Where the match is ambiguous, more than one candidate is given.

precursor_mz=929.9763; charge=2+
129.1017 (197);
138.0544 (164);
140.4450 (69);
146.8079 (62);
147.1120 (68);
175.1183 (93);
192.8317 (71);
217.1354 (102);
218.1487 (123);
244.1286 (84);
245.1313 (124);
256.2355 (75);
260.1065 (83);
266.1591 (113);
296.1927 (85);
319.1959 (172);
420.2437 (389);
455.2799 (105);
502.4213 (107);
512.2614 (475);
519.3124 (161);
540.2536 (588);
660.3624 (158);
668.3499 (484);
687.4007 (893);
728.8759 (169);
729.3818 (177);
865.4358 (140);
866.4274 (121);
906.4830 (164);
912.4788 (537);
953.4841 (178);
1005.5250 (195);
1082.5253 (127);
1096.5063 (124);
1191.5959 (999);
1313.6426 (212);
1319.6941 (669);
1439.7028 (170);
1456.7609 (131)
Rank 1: IMSAHKGEVQC(cam)VVTTAK - very strong, 99%
PTMs: carbamidomethylation on C11
Elemental formula: C78H135N23O25S2
Calculated mass: 1857.9441 Da
Precursor error: -3.2 ppm
Matched intensity: 63%
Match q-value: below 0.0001
Peak annotations: {"129.1017": "y1-H2O", "147.1120": "y1", "217.1354": "a2", "218.1487": "y2", "245.1313": "b2", "260.1065": "int(C(cam)V)", "266.1591": "int(HK)", "319.1959": "y3", "420.2437": "y4", "512.2614": "a5", "519.3124": "y5", "540.2536": "b5", "668.3499": "b6", "728.8759": "y13^2+", "729.3818": "y13^2+ isotope", "953.4841": "b9", "1005.5250": "y9", "1191.5959": "y11", "1319.6941": "y12", "1439.7028": "b13", "1456.7609": "y13"}

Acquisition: Species: Mytilus edulis. Conditions of this sample: material: digestive gland mitochondria; extract: phosphoprotein enrichment; treatment: hypoxia-reoxygenation (10 min anoxia, 15 min reoxygenation). Protease used: trypsin. MS instrument: Q Exactive.